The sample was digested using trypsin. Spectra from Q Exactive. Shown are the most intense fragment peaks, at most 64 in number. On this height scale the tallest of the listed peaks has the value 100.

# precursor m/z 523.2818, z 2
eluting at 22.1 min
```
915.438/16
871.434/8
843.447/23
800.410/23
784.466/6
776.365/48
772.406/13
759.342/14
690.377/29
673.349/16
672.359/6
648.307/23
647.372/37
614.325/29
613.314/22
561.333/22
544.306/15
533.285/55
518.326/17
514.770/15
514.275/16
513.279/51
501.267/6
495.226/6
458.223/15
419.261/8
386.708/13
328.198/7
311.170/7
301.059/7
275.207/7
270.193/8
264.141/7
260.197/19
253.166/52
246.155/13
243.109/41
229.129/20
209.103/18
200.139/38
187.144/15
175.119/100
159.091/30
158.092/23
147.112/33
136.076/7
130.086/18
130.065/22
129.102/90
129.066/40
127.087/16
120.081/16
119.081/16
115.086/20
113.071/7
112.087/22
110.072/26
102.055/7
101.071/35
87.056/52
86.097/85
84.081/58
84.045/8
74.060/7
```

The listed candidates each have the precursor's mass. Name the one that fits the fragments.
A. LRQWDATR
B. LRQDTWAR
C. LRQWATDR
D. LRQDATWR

Best fit: B
b and y ions matched in the spectrum: 5 for A, 10 for B, 5 for C and 7 for D.

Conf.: high
Assignments: 74.06 = T immonium, 84.05 = Q-NH3 immonium, 86.10 = L/I immonium, 101.07 = Q immonium, 112.09 = R-NH3 immonium, 158.09 = y1-NH3, 159.09 = W immonium, 175.12 = y1, 229.13 = y2-NH3, 246.16 = y2, 253.17 = b2-NH3, 270.19 = b2, 458.22 = y7-NH3(2+), 513.28 = b4, 514.28 = prec-H2O(2+), 514.77 = prec-NH3(2+), 533.29 = y4, 614.33 = b5, 648.31 = y5, 759.34 = y6-NH3, 772.41 = a6, 776.37 = y6, 800.41 = b6, 843.45 = a7, 871.43 = b7, 915.44 = y7-NH3